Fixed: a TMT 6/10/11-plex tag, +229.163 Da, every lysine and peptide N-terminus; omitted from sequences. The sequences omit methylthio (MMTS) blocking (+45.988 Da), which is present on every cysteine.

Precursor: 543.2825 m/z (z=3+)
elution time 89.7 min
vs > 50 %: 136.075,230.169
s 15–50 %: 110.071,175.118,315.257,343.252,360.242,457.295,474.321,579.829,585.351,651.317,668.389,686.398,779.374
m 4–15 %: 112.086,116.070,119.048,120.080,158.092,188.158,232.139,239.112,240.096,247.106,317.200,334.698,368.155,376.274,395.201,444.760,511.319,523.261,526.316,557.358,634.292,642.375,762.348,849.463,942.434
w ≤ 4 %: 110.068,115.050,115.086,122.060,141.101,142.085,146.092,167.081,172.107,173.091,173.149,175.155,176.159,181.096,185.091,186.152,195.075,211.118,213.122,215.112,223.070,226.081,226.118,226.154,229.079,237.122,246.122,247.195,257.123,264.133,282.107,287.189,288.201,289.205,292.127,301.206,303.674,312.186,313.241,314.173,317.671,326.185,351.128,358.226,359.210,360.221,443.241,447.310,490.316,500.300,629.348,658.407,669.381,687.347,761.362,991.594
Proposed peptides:
1) INQTYQQQYGR, 0.99
Modified residues: only the fixed ones | Formula: C68[13C]4H111N20[15N]O22 | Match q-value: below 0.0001 | Precursor neutral mass: 1626.826 Da | Residues the ladder does not order: none
Annotated peaks:
immonium R-NH3: 112.09
immonium Y: 136.08
y1-NH3: 158.09
y1: 175.12
y2-NH3: 215.11
tag ion: 230.17
y2: 232.14
internal-QQ: 257.12
internal-YQ-CO: 264.13
internal-YQ: 292.13
a1: 315.26
b1: 343.25
y3: 395.20
b2: 457.30
y4: 523.26
a3: 557.36
b3: 585.35
y5-NH3: 634.29
y5: 651.32
a4: 658.41
b4-H2O: 668.39
b4: 686.40
y6-NH3: 762.35
y6: 779.37
b5: 849.46
y7: 942.43

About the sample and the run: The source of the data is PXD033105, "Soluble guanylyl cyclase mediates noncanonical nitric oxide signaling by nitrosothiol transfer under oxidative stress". The study's record names Mus musculus and Rattus norvegicus. Digestion: trypsin. Source instrument: Q Exactive HF.